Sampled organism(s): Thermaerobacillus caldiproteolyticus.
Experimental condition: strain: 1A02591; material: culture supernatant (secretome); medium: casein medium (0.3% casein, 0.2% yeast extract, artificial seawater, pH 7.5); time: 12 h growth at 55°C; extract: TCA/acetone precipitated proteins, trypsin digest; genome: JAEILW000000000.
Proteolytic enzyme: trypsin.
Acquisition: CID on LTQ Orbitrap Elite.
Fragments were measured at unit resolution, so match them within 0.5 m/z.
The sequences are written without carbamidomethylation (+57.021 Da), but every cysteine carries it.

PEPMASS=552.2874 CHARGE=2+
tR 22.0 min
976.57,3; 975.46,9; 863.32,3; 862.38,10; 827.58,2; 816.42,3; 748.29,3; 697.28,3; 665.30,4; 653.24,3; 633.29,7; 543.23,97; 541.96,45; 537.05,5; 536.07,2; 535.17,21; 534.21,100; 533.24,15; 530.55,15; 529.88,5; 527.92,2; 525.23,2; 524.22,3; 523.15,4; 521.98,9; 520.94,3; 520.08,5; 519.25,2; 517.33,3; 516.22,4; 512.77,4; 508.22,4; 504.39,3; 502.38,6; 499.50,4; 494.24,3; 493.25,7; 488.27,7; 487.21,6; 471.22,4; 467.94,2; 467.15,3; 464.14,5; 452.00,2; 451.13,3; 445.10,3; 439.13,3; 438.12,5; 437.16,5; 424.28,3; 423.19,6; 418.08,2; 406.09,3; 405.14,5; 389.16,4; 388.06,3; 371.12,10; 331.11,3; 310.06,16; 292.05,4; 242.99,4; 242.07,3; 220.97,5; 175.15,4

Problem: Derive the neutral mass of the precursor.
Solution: That works out to 1102.560 Da: (m/z − 1.00728) × 2.

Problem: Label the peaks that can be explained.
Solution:
- 175.15: y1
- 405.14: y3
- 534.21: y4
- 633.29: y5
- 748.29: y6
- 862.38: y7
- 975.46: y8
- 242.07: b2
- 471.22: b4
- 516.22: y4-H2O
- 543.23: parent-H2O 2+
- 535.17: y4 M+1
- 863.32: y7 M+1
- 976.57: y8 M+1

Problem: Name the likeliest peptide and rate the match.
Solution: KLNDVETER
Chance of being right: 0.99
Next best: none close